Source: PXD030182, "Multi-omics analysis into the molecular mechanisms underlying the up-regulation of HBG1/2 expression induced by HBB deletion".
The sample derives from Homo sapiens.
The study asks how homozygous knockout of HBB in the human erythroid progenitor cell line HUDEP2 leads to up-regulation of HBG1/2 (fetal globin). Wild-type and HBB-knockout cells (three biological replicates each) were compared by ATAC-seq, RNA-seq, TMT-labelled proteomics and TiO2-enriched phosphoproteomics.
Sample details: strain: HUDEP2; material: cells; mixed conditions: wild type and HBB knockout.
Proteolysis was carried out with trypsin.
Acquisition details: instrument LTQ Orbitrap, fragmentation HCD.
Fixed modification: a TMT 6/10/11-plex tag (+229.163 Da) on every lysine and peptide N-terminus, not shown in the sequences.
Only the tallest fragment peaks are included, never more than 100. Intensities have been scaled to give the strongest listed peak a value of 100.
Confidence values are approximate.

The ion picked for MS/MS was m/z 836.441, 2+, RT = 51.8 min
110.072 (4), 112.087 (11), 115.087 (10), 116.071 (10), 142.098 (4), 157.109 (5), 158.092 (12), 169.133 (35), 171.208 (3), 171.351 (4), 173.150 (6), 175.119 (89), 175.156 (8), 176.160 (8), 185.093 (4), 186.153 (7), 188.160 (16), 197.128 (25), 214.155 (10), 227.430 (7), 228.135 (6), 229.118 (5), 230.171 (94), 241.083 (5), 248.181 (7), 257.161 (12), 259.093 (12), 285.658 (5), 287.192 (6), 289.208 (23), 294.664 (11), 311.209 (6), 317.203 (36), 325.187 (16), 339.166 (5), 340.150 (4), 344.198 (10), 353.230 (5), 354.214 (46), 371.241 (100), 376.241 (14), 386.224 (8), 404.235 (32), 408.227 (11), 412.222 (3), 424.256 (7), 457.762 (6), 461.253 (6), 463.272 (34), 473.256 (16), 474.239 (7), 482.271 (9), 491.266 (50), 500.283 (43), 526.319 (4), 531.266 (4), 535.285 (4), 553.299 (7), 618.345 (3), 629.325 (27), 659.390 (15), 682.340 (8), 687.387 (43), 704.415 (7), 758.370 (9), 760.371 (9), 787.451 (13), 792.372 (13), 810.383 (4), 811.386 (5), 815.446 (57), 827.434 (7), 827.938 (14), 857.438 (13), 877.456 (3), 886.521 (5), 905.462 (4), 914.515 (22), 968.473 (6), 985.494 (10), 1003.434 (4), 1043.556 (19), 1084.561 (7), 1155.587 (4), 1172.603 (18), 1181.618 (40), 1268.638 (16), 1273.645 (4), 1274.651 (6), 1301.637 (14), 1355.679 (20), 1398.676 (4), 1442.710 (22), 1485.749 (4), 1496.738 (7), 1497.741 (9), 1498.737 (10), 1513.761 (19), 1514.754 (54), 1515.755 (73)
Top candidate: SSSPVQVEEEPVR (99%)
Formula: C68[13C]4H119N18[15N]O26
Bond coverage: 11 of 12
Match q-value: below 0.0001
Source protein: Phosphatase and actin regulator 4 (PHACTR4, Q8IZ21)
Precursor neutral mass: 1670.867 Da
Order not fixed by the main ion series: P11-V12
What each peak is: {"112.087": "immonium R-NH3", "157.109": "y1-H2O", "158.092": "y1-NH3", "169.133": "int. PV-CO", "175.119": "y1", "185.093": "int. SP", "197.128": "int. PV", "228.135": "int. VQ", "229.118": "int. VE", "230.171": "cleaved tag", "241.083": "int. EE-H2O", "257.161": "y2-NH3", "259.093": "int. EE", "289.208": "a1", "317.203": "b1", "325.187": "int. PVQ", "353.230": "y3-H2O", "354.214": "y3-NH3", "371.241": "y3", "376.241": "a2", "386.224": "b2-H2O", "404.235": "b2", "412.222": "int. SPVQ", "424.256": "int. PVQV", "463.272": "a3", "473.256": "b3-H2O", "482.271": "y4-H2O", "491.266": "b3", "500.283": "y4", "553.299": "int. PVQVE", "629.325": "y5", "659.390": "a5", "682.340": "int. PVQVEE", "687.387": "b5", "758.370": "y6", "787.451": "a6", "815.446": "b6", "827.434": "prec-H2O++", "857.438": "y7", "886.521": "a7", "914.515": "b7", "968.473": "y8-NH3", "985.494": "y8", "1043.556": "b8", "1084.561": "y9", "1172.603": "b9", "1181.618": "y10", "1268.638": "y11", "1273.645": "a10", "1274.651": "a10 isotope", "1301.637": "b10", "1355.679": "y12"}